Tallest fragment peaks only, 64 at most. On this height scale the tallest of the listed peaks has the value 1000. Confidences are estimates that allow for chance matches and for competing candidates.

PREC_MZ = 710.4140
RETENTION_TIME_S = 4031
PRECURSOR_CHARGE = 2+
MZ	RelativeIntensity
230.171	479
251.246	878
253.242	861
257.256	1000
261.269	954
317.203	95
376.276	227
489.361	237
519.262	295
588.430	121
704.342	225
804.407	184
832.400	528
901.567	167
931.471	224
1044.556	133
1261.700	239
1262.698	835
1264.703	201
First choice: [TMT6plex]-SSDGQQVLK[TMT6plex] (confidence 0.99)
Modified residues: a TMT 6/10/11-plex tag on the N-terminus and a TMT 6/10/11-plex tag on K9 | Molecular formula: C55[13C]8H108N14[15N]2O20 | Monoisotopic mass: 1418.8135 Da | Precursor mass error: -0.0 ppm | Explained intensity: 37% | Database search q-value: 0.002 | Observed mass: 1418.813 Da | Order not shown by the fragments: S2-D3, G4-Q5
Fragment ions: 832.400: b6, 230.171: intact tag, 519.262: b3, 489.361: y2, 376.276: y1, 704.342: b5, 931.471: b7, 804.407: a6, 901.567: y6, 1044.556: b8, 588.430: y3, 317.203: b1

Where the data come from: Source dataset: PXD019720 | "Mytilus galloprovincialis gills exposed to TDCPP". Species: Mytilus galloprovincialis. Experimental condition: run type: fraction series; material: gills; mixed conditions: control, solvent control (acetone) and TDCPP 10 µg/L at 7 and 28 days; extract: high pH reversed-phase peptide fraction; fraction: fraction 4. The proteins were cleaved with trypsin. MS used: LTQ Orbitrap Elite.